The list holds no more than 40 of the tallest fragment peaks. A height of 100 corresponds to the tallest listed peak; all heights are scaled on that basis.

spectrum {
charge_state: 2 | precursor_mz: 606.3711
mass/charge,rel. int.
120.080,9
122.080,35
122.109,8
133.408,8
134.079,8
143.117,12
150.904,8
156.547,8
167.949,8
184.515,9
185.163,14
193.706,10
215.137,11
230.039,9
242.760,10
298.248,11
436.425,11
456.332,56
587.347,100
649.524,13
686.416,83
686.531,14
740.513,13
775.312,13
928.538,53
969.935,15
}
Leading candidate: GLIELVLVEAR
Conf.: fairly high, 90%
Other candidates: none found
Modifications: none
Matched intensity: 45%
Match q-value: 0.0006
Order taken from the database: G1-I3, E4-L5, L7-R11
Marked peaks: 143.117: a2, 587.347: y5, 686.416: y6, 928.538: y8

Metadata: Biological source: Arabidopsis thaliana. Protease for the digest: trypsin. Instrument: Q Exactive. Fragments with a clear isotope pattern were recalculated as singly charged ions.